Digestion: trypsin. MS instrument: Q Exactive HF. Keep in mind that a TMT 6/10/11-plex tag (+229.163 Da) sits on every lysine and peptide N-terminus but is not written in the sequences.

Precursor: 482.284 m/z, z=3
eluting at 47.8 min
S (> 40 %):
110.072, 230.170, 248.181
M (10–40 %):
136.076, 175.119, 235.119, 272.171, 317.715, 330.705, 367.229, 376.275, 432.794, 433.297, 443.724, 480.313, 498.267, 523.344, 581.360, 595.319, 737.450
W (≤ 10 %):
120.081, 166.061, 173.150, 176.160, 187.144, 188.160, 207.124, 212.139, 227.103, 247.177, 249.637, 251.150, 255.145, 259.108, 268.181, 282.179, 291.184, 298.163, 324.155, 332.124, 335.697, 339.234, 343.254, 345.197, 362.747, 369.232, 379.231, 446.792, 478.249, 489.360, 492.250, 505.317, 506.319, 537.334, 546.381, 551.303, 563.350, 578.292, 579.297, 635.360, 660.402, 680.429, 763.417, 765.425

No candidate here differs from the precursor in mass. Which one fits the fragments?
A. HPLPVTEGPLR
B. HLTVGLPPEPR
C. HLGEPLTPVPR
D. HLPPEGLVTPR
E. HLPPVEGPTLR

B, sequence HLTVGLPPEPR.

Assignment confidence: very strong
Interpreted peaks: 110.072 imm H, 175.119 y1, 227.103 int(PE), 230.170 whole tag, 249.637 y4++, 255.145 y2-NH3, 272.171 y2, 282.179 b3-H2O++, 291.184 b3++, 298.163 y5++, 324.155 int(PPE), 339.234 a1, 367.229 b1, 369.232 b5++, 480.313 b2, 498.267 y4, 563.350 b3-H2O, 578.292 y5-NH3, 581.360 b3, 595.319 y5, 680.429 b4, 737.450 b5, 765.425 y7